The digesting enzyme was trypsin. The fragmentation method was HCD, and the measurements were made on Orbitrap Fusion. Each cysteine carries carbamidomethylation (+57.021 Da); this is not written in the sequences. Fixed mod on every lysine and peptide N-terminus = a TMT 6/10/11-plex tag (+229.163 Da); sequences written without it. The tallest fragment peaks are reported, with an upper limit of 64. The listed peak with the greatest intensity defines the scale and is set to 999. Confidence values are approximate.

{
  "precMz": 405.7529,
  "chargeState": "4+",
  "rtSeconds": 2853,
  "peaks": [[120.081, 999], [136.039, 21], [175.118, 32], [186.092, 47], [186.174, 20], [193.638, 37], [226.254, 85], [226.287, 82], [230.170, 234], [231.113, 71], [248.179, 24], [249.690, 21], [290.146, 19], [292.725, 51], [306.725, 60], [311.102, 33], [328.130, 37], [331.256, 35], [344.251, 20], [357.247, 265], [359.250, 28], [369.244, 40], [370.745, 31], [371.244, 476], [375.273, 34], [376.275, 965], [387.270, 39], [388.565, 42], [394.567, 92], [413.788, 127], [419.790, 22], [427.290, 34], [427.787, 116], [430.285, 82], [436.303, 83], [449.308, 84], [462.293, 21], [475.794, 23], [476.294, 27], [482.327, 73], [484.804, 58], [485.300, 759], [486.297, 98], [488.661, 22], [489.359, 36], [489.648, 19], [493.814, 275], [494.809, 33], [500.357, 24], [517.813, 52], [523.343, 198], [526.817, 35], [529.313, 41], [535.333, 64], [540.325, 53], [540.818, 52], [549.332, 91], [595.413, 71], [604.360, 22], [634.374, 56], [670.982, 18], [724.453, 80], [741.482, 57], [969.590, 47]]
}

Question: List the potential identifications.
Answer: {"RILELDQFK": "99%"}

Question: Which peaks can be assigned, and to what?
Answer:
y1+ 376.275
y2+ 523.343
b1++ 193.638
b3++ 306.725
b4+ 741.482
b4++ 371.244
b5++ 427.787
b6+ 969.590
b6++ 485.300
b7++ 549.332
y1-NH3+ 359.250
y3-NH3+ 634.374
b2-NH3+ 482.327
b3-NH3+ 595.413
b4-NH3+ 724.453
b6-H2O++ 476.294
b7-H2O++ 540.325
b7-NH3++ 540.818
imm F 120.081
cleaved tag 230.170

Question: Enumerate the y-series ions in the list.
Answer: y1 and y2.

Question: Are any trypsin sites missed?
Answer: Yes, 1; the enzyme did not cut after R1.

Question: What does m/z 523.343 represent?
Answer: The signal at m/z 523.343 corresponds to y2+, namely the last 2 residues (FK), charge 1+.